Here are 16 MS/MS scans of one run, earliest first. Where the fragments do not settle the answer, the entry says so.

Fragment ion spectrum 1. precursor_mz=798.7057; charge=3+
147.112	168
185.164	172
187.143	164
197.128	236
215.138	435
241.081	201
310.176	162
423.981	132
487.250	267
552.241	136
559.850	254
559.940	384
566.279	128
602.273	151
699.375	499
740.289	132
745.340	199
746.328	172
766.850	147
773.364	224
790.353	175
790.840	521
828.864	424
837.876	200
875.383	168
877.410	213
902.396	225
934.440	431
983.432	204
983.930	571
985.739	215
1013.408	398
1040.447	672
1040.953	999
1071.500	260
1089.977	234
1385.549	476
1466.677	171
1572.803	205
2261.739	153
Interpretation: LTVNYEQC(+57.02)ASGVHGPEGFHYK at M+1 - 90%
Intensity explained: 46%; Cleavages seen: 8 of 20; Observed mass: 2393.095 Da (M+1 peak); Order not shown by the fragments: L1-T2, Y5-V12, P15-H19
Identified fragments: y1 147.112, a2 187.143, b2-H2O 197.128, b2 215.138, y2 310.176, y15-NH3^2 828.864, y7 877.410, y8 934.440, y17^2 983.432, y17^2 iso1 983.930, y18^2 1040.447, y18^2 iso1 1040.953, y9 1071.500, y19^2 1089.977

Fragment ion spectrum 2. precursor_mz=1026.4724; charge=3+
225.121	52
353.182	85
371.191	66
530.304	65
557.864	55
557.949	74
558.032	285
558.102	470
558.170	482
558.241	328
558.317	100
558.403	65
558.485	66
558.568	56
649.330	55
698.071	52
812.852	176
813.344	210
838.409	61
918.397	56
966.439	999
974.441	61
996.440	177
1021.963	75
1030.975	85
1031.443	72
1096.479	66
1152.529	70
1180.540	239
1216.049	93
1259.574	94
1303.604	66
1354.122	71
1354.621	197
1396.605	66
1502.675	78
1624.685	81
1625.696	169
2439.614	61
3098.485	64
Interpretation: ELQTSSAGLEEPPLPEDHQEEDDNLQR at M+1 - 90%
Intensity explained: 40%; Cleavages seen: 8 of 26; Observed mass: 3076.395 Da (M+1 peak); Order not shown by the fragments: E1-Q3, T4-S5, G8-E10, P12-L14, P15-D23, N24-R27
Identified fragments: b2-H2O 225.121, b3-H2O 353.182, b3 371.191, y4 530.304, y13^2 812.852, y16^2 966.439, y17-H2O^2 1021.963, y17^2 1030.975, y20^2 1180.540, y21^2 1216.049, y22^2 1259.574, y13 1624.685, y13 iso1 1625.696

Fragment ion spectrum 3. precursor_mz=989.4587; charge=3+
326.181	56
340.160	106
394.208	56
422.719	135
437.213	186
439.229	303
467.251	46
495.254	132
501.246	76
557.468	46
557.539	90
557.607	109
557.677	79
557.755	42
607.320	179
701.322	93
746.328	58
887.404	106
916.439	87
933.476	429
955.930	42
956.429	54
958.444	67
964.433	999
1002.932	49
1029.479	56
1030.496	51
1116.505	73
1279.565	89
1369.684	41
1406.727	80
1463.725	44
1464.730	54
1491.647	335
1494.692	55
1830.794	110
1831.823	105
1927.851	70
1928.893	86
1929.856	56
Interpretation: (+42.01)-M(+15.99)GQAVPAPTGAPPGGQPDYSAAWAEYYR - 90%
Precursor error: +6.8 ppm; Intensity explained: 54%; Cleavages seen: 10 of 27; Observed mass: 2965.354 Da; Order not shown by the fragments: M1-A11, P13-Q16, P17-D18, A24-E25, Y26-R28
Identified fragments: int PGGQ 340.160, int PPGGQ 437.213, int PAPTGA 495.254, y3 501.246, y5 701.322, y12^2 746.328, y6 887.404, y17-NH3^2 955.930, y17-NH3^2 iso1 956.429, y7 958.444, y17^2 964.433, y8 1029.479, y9 1116.505, y10 1279.565, y12 1491.647, y16 1830.794, y17 1927.851

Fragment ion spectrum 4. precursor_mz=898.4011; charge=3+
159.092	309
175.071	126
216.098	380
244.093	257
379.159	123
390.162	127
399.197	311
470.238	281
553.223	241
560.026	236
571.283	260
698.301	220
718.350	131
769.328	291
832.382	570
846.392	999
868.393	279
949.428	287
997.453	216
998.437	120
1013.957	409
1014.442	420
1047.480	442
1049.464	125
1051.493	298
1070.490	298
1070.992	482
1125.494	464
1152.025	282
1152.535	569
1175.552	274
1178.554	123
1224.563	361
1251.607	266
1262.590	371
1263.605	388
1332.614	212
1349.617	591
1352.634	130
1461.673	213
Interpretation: SSSQYIESFWQSSQSQNFTAHDK at M+1 - 90%
Intensity explained: 57%; Cleavages seen: 14 of 22; Observed mass: 2692.181 Da (M+1 peak); Order not shown by the fragments: S3-Q4, S8-Q11, S15-Q16, H21-K23
Identified fragments: imm W 159.092, b2 175.071, int SQ 216.098, b3-H2O 244.093, int SQY 379.159, b4 390.162, y3 399.197, y4 470.238, b5 553.223, y5 571.283, y6 718.350, y7 832.382, y16^2 949.428, y17^2 1013.957, y9 1047.480, y18^2 1070.490, y18^2 iso1 1070.992, y19^2 1152.025, y19^2 iso1 1152.535, y10 1175.552, y11 1262.590, y12 1349.617

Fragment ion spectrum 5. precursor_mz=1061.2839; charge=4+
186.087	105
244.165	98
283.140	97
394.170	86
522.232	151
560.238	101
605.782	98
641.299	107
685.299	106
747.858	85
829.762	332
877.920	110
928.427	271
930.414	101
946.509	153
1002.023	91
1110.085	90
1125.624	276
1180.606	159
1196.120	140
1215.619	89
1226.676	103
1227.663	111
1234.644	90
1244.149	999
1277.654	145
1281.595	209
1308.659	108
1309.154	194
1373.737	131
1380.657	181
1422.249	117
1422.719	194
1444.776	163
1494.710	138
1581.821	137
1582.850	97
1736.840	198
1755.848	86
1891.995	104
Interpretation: EPGQQYSRPQGAVGGLEPGNAQQPNVHAFTPLQLQELER at M+1 - 90%
Intensity explained: 79%; Cleavages seen: 11 of 38; Observed mass: 4241.106 Da (M+1 peak); Order not shown by the fragments: E1-Q5, Y6-V13, G14-L16, P18-N20, A21-Q23, P24-V26, P31-R39
Identified fragments: int GQ 186.087, int PGQ 283.140, b4-H2O 394.170, b5-H2O 522.232, b11-H2O^2 605.782, b12-H2O^2 641.299, b6-H2O 685.299, b15-H2O^2 747.858, y22^3 829.762, b17^2 877.920, b8-H2O 928.427, y16^2 946.509, y17-NH3^2 1002.023, y19^2 1110.085, y9 1125.624, y10 1226.676, y34^3 1234.644, y22^2 1244.149, b12-H2O 1281.595, y23^2 1308.659, y23^2 iso1 1309.154, y11 1373.737, b13-H2O 1380.657, y26^2 1422.249, y12 1444.776, b15-H2O 1494.710, y13 1581.821, b17-H2O 1736.840, y16 1891.995

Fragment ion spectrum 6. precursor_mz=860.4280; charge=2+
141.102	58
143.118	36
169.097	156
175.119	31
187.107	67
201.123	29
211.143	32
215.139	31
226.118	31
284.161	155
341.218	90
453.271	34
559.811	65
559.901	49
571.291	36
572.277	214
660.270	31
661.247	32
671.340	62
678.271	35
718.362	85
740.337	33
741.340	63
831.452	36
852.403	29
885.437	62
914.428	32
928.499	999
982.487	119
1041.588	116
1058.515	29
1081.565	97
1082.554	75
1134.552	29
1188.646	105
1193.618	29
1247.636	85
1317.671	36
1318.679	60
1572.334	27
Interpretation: ANSEEFIPIFANNPR at M+1 - 90%
Intensity explained: 48%; Cleavages seen: 8 of 14; Observed mass: 1718.841 Da (M+1 peak); Order not shown by the fragments: A1-E4, A11-P14
Identified fragments: y1 175.119, int IP 211.143, y5 571.291, b6-H2O 660.270, b6-NH3 661.247, b6 678.271, y6 718.362, y7 831.452, y8 928.499, y9 1041.588, y10 1188.646, y11 1317.671, y11 iso1 1318.679

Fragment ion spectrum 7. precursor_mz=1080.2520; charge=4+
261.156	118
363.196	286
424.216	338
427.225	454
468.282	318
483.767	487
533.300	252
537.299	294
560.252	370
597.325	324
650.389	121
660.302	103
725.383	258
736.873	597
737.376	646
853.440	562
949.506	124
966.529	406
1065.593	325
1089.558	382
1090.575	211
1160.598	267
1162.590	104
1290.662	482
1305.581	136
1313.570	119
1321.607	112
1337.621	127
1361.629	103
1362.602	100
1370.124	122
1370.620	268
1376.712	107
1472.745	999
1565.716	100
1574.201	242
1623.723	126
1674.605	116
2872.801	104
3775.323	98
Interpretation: (+43.01)-M(+15.99)LSLAEQQLVDC(+57.02)AQDFNNHGC(+57.02)QGGLPSQAFEYILYNK - 60%; else anything else - 40%
Observed mass: 4316.979 Da
Identified fragments: y2 261.156, y3 424.216, y4 537.299, y5 650.389, int PSQAFE 660.302, y12^2 736.873, y12^2 iso1 737.376, y8 1089.558, y9 1160.598, y12 1472.745

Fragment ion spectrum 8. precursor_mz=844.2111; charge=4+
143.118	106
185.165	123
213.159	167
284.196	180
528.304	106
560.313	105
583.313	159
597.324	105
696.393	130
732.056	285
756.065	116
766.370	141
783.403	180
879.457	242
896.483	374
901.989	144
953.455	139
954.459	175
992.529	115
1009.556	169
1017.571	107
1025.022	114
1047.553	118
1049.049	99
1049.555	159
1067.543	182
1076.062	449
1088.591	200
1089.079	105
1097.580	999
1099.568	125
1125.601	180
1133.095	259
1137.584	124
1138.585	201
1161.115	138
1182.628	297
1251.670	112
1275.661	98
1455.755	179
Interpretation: INNVIDNLIVAPGTFEVQIEEVRQVGSYKK at M+1 - 60%; else anything else - 40%
Observed mass: 3372.815 Da (M+1 peak)
Identified fragments: int VI-CO 185.165, int VI 213.159, int IVA 284.196, y10^2 597.324, y19^3 732.056, b7-NH3 766.370, b7 783.403, b8-NH3 879.457, b8 896.483, b9-NH3 992.529, b9 1009.556, y18^2 1049.049, y18^2 iso1 1049.555, y19-H2O^2 1088.591, y19-NH3^2 1089.079, y19^2 1097.580, y20^2 1133.095, y21^2 1182.628

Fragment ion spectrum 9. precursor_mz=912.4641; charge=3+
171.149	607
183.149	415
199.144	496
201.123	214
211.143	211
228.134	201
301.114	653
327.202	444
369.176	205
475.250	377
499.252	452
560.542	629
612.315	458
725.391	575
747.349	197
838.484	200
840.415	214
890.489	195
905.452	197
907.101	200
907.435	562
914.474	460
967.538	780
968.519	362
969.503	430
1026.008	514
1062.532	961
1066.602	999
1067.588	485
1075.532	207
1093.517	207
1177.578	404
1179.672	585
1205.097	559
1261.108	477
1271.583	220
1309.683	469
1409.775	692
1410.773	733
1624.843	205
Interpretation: VVQGDIGEANEDVTQ(+0.98)IVEILHSGPSK - 90%; else VVQGDIGEAN(+0.98)EDVTQIVEILHSGPSK - 10%
Precursor error: +1.6 ppm; Intensity explained: 60%; Cleavages seen: 13 of 25; Observed mass: 2734.370 Da; Order not shown by the fragments: G4-D5, G7-E8, A9-V13, T14-Q15, S22-K26
Identified fragments for the first candidate: a2 171.149, b2 199.144, int VT 201.123, int VQ 228.134, int QGD 301.114, b3 327.202, y5 475.250, b5 499.252, y6 612.315, y7 725.391, y8 838.484, y9 967.538, y18^2 969.503, y20^2 1062.532, y10 1066.602, y11 1179.672, y23^2 1205.097, y13 1409.775, y13 iso1 1410.773

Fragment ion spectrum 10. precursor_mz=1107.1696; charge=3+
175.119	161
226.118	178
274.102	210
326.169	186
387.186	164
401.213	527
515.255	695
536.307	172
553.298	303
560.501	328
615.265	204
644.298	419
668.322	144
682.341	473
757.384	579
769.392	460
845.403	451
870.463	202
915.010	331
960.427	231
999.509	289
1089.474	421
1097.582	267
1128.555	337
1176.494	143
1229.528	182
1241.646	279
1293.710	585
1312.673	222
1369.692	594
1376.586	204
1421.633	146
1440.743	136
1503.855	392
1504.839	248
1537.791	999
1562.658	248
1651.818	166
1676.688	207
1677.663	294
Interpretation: (+42.01)-M(+15.99)AVDALEYDESAEDANPAGALEEILENPER - 90%
Precursor error: +4.5 ppm; Intensity explained: 49%; Cleavages seen: 14 of 29; Observed mass: 3318.487 Da; Order not shown by the fragments: M1-A15, P28-E29
Identified fragments: y1 175.119, int PAG 226.118, y3 401.213, y4 515.255, y5 644.298, y6 757.384, y14^2 769.392, y7 870.463, y8 999.509, y9 1128.555, y10 1241.646, y11 1312.673, y12 1369.692, y13 1440.743, y14 1537.791, y15 1651.818

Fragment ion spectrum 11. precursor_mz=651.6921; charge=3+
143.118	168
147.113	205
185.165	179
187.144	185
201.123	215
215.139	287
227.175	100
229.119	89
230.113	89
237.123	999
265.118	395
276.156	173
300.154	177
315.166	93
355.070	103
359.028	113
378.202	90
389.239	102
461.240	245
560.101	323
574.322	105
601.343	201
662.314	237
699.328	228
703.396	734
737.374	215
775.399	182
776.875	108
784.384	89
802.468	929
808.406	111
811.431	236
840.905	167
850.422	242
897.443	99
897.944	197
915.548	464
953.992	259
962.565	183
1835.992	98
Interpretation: TYLTITDTQLVNSLLEK at M+1 - 90%
Intensity explained: 59%; Cleavages seen: 9 of 16; Observed mass: 1952.054 Da (M+1 peak); Order not shown by the fragments: T1-Y2, T4-D7, T8-Q9, N12-L14
Identified fragments: y1 147.113, int LT-CO 187.144, int SL 201.123, int LT 215.139, int LL 227.175, int TQ 230.113, a2 237.123, b2 265.118, y2 276.156, int NSL 315.166, b3 378.202, y3 389.239, b4-H2O 461.240, b5-H2O 574.322, y6 703.396, y7 802.468, b7 808.406, y8 915.548

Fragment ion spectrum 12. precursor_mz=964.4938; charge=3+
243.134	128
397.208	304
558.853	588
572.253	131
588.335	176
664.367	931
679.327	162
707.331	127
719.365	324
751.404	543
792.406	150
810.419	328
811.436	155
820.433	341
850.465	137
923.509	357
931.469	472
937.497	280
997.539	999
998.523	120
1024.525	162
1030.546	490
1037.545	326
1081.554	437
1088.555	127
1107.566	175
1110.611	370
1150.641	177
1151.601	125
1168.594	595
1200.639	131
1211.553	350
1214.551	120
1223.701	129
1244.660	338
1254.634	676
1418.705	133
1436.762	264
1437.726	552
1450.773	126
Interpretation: EPIIEDILNLESSPTASGSSVSPGLYSK at M+1 - 90%
Intensity explained: 48%; Cleavages seen: 13 of 27; Observed mass: 2890.460 Da (M+1 peak); Order not shown by the fragments: E1-I7, E11-S13, P14-A16, P23-L25, Y26-K28
Identified fragments: int IE 243.134, y3 397.208, y6 664.367, b6-H2O 679.327, y15^2 719.365, y7 751.404, b7-H2O 792.406, b7 810.419, y8 850.465, b8 923.509, y9 937.497, y10 1024.525, b9 1037.545, y11 1081.554, y22-H2O^2 1088.555, b10 1150.641, y12 1168.594, y15 1437.726

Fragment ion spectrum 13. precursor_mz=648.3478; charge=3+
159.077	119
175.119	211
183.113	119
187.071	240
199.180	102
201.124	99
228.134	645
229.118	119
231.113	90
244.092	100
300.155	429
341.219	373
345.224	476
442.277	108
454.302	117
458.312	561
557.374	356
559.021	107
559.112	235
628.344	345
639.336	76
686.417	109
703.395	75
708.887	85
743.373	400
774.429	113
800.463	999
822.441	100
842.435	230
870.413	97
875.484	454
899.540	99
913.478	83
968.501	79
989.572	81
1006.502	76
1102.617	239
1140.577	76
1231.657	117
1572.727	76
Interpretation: LNIISN(+0.98)LDC(+57.02)VNEVIGIR - 98%
Precursor error: +1.1 ppm; Intensity explained: 52%; Cleavages seen: 10 of 16; Observed mass: 1942.022 Da; Order not shown by the fragments: L1-N2, S5-C9, G15-I16
Identified fragments: y1 175.119, int IS-H2O 183.113, int IS 201.124, b2 228.134, int N(+0.98)L 229.118, int NE 244.092, b3 341.219, y3 345.224, b4 454.302, y4 458.312, y5 557.374, b6-NH3 639.336, y6 686.417, y7 800.463, y8 899.540

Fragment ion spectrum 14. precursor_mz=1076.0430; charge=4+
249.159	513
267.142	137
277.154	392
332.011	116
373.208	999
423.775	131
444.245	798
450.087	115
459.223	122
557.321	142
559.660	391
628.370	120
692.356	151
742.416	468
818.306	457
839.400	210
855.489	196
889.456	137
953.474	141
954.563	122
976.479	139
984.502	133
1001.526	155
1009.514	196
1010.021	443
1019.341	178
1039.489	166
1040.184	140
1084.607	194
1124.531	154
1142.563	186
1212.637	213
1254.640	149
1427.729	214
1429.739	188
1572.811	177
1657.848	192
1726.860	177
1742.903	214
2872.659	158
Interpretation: YITSLNEDSTVHGFLVQLPLDSEN(+0.98)SINTEEVINAIAPEK - 45%; else YITSLNEDSTVHGFLVQLPLDSENSINTEEVINAIAPEK at M+1 - 40%; else anything else - 15%
Observed mass: 4300.143 Da
Identified fragments for the first candidate: a2 249.159, b2 277.154, y3 373.208, y4 444.245, y5 557.321, y6 628.370, b6 692.356, y7 742.416, b15^2 839.400, y8 855.489, y9 954.563, b18^2 1009.514, b18^2 iso1 1010.021, b10 1124.531, y21^2 1142.563, y11 1212.637, y23-NH3^2 1254.640, y13 1427.729, y16 1742.903

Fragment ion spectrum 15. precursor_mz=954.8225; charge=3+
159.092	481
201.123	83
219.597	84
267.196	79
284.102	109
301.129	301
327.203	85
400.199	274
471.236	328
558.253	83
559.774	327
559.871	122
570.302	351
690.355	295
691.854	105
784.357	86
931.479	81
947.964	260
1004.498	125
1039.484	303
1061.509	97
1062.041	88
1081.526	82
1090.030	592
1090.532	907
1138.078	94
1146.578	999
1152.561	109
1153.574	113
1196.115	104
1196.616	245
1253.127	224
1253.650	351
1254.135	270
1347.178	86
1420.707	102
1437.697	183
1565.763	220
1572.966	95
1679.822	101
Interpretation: AVWNVLGNLSEIQGEVLSFDGNRTDK at M+1 - 90%
Intensity explained: 76%; Cleavages seen: 12 of 25; Observed mass: 2861.446 Da (M+1 peak); Order not shown by the fragments: A1-W3, S10-I12, G14-V16, S18-D20, G21-K26
Identified fragments: imm W 159.092, int LS 201.123, int WN 301.129, int NVL 327.203, int VWN 400.199, b4 471.236, b5 570.302, y6 690.355, y17^2 947.964, y18^2 1004.498, y9 1039.484, y19^2 1061.509, y20-NH3^2 1081.526, y20^2 1090.030, y20^2 iso1 1090.532, y21-NH3^2 1138.078, y21^2 1146.578, y10 1152.561, y10 iso1 1153.574, y22^2 1196.115, y22^2 iso1 1196.616, y23^2 1253.127, y13 1437.697, y14 1565.763

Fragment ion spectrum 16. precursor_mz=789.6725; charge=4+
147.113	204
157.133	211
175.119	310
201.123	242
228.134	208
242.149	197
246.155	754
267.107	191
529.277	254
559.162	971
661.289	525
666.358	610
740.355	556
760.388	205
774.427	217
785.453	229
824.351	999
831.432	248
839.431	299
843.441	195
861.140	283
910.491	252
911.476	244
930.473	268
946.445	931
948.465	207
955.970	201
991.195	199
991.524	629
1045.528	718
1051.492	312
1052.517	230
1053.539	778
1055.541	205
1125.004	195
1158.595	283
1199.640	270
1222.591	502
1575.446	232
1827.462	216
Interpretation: LANQFAIYKPVTDFFLQLVDAGKVDDAR at M+1 - 85%; else anything else - 15%
Intensity explained: 32%; Cleavages seen: 9 of 27; Observed mass: 3154.661 Da (M+1 peak); Order not shown by the fragments: L1-F5, A6-K9, P10-Q17, G22-D26
Identified fragments: a2 157.133, y1 175.119, y2 246.155, y7 760.388, y8 831.432, y23^3 861.140, y9 946.445, y10 1045.528, y19^2 1053.539, y11 1158.595

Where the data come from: Source organism: Homo sapiens. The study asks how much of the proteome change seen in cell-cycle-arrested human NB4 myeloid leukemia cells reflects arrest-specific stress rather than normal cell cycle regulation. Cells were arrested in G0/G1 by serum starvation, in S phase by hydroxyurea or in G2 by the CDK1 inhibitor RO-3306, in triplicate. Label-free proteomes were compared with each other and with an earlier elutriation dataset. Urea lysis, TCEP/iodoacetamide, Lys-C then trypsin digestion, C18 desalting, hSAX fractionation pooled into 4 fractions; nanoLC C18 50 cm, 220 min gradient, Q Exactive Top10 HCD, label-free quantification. Protein cleavage by trypsin. Which fragmentation method? HCD.